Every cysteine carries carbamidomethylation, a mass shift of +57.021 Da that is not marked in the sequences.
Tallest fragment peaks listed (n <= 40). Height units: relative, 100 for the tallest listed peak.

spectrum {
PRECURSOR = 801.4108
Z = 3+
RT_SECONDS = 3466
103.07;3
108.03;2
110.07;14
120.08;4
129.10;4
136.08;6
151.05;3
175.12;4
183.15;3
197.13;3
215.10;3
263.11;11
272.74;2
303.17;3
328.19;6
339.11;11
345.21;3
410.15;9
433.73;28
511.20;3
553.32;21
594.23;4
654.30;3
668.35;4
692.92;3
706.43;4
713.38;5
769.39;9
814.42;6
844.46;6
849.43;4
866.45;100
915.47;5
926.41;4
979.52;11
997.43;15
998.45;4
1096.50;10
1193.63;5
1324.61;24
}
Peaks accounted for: no assignments
Candidates, best first: unknown
Observed mass: 2401.211 Da

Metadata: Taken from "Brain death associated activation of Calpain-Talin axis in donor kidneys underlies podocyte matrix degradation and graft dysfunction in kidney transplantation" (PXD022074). Taxonomy: Homo sapiens. Sample details: run type: fraction series; material: kidney cortex biopsy, pooled; fraction: gel slice 16. The proteins were cleaved with trypsin. The instrument was Q Exactive HF.